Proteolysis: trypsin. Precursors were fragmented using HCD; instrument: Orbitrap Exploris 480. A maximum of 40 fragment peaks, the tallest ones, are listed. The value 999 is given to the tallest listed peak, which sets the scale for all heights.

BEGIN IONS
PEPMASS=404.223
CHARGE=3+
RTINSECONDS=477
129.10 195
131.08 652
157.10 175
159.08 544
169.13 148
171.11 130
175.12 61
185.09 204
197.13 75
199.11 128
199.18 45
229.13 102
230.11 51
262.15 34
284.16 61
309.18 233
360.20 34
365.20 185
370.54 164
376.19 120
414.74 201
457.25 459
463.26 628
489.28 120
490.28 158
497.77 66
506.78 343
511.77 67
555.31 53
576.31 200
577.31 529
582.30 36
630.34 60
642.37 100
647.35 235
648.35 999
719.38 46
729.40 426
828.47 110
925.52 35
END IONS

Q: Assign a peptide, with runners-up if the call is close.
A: TPSPVSGKPNAR
Confidence in the match: 99%

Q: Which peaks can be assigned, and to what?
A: y1 at 175.12, y3 at 360.20, y4 at 457.25, y4^2+ at 229.13, y6 at 642.37, y7 at 729.40, y7^2+ at 365.20, y8 at 828.47, y8^2+ at 414.74, y9 at 925.52, y9^2+ at 463.26, y9^3+ at 309.18, y10^2+ at 506.78, y11^2+ at 555.31, y11^3+ at 370.54, b2 at 199.11, y10-18^2+ at 497.77, a2 at 171.11, int(SPV) at 284.16